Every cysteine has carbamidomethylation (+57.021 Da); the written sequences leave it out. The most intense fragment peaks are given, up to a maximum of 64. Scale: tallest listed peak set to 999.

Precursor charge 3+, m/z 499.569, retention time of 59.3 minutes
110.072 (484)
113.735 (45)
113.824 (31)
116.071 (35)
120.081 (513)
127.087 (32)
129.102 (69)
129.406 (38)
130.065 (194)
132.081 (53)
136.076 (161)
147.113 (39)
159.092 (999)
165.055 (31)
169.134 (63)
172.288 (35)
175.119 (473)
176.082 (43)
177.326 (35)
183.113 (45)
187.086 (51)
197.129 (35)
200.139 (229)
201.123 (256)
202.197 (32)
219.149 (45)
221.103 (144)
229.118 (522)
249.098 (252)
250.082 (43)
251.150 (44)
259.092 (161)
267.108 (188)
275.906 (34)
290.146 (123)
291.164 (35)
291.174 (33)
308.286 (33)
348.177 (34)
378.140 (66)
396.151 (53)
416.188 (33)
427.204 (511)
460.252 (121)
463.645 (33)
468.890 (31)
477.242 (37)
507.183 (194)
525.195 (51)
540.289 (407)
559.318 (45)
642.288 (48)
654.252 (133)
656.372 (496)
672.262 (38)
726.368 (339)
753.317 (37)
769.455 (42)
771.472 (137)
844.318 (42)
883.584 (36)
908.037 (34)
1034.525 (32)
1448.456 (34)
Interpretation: EHEEFVWLHDR
Estimated probability: 0.99
Modified residues: none
Molecular formula: C68H93N19O20
Intensity explained: 58%
Cleavages seen: 9 of 10
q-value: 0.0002
Observed mass: 1495.685 Da
Order not fixed by the main ion series: E1-H2
Peak annotations:
m/z 110.072: imm. H
m/z 120.081: imm. F
m/z 159.092: imm. W
m/z 175.119: y1
m/z 249.098: b2-H2O
m/z 251.150: LH internal
m/z 259.092: EE internal
m/z 267.108: b2
m/z 290.146: y2
m/z 378.140: b3-H2O
m/z 396.151: b3
m/z 427.204: y3
m/z 507.183: b4-H2O
m/z 525.195: b4
m/z 540.289: y4
m/z 654.252: b5-H2O
m/z 672.262: b5
m/z 726.368: y5
m/z 753.317: b6-H2O

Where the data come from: The peptides come from proteins digested with trypsin. Measurements were performed with Q Exactive as the instrument.